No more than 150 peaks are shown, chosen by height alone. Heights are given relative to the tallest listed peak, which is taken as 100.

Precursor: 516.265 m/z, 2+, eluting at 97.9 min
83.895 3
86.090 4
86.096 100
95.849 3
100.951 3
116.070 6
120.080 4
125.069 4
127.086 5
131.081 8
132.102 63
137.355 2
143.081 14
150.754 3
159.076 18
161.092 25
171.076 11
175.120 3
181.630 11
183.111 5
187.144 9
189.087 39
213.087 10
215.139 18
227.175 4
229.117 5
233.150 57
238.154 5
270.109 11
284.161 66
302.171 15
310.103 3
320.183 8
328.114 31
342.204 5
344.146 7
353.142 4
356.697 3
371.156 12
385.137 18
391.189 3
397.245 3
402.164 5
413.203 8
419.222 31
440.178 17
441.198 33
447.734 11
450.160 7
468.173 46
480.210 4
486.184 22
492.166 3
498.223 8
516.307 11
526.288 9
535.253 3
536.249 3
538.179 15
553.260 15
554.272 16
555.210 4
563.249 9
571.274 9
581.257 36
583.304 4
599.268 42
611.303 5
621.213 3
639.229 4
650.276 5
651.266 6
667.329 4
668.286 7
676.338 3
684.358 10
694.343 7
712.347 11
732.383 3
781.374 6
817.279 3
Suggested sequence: TGPDDLISTL
Estimated probability: 99%
Next best: none found
Modifications: none
Monoisotopic mass: 1030.5183 Da
Share of listed intensity explained: 64%
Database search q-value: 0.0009
Neutral mass: 1030.515 Da
Specificity: one end was not made by the enzyme
Fragment assignments: imm(L/I) at 86.096; a_2 at 131.081; y_1 at 132.102; b_2 at 159.076; internal-ST-CO at 161.092; internal-ST-H2O at 171.076; internal-ST at 189.087; internal-PD at 213.087; y_2-H2O at 215.139; internal-LI at 227.175; internal-DL at 229.117; y_2 at 233.150; internal-GPD at 270.109; y_3-H2O at 302.171; y_3 at 320.183; internal-PDD at 328.114; internal-DLI at 342.204; internal-DDL at 344.146; b_4-H2O at 353.142; b_4 at 371.156; internal-GPDD at 385.137; internal-PDDL at 441.198; b_5-H2O at 468.173; b_5 at 486.184; a_6 at 571.274; b_6-H2O at 581.257; b_6 at 599.268; a_7 at 684.358; b_7-H2O at 694.343; b_7 at 712.347; b_8-H2O at 781.374

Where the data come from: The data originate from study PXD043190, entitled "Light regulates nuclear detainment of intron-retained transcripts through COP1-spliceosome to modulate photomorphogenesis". Taxonomy: Arabidopsis thaliana. Recorded for this sample: genotype: DCS2 overexpression (YFP tag); treatment: immunoprecipitation bait DCS2 (YFP tag). Digestion was done with trypsin. Acquisition: HCD on Orbitrap Fusion.